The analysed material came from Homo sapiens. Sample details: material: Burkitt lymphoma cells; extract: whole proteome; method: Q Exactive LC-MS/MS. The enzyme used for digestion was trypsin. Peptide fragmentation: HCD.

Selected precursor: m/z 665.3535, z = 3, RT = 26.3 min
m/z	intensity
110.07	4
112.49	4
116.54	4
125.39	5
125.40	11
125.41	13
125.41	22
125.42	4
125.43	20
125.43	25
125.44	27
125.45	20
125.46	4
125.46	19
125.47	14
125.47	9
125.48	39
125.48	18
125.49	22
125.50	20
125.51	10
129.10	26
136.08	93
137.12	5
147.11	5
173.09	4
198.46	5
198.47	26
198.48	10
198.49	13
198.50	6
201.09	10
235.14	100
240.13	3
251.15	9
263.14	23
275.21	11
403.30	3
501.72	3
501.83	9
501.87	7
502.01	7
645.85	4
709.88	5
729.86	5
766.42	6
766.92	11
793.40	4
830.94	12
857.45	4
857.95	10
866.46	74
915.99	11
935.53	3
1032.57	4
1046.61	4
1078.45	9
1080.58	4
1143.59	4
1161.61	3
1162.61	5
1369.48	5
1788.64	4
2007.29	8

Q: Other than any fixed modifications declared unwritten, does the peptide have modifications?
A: None.

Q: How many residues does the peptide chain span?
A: Length: 16 residues.

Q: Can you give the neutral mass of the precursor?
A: Neutral mass: 1993.039 Da; formula: (m/z − 1.00728) × 3.

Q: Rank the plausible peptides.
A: YVAEIEKEKEENEKKK (high, 99%)

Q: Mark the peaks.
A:
y1-H2O	129.10
imm Y	136.08
y1	147.11
AE-CO internal	173.09
AE internal	201.09
a2	235.14
b2	263.14
y2	275.21
y3	403.30
y11²⁺	709.88
y12²⁺	766.42
y13²⁺	830.94
y14-H2O²⁺	857.45
y14-NH3²⁺	857.95
y14²⁺	866.46
y15²⁺	915.99
y8	1032.57
y9-H2O	1143.59
y9	1161.61
y9+i	1162.61

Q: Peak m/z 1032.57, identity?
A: What appears at m/z 1032.57 is y8, namely the last 8 residues (KEENEKKK), charge 1+.

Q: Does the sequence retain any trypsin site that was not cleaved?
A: 4: after K7, K9, K14 and K15.

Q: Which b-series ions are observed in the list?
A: b2.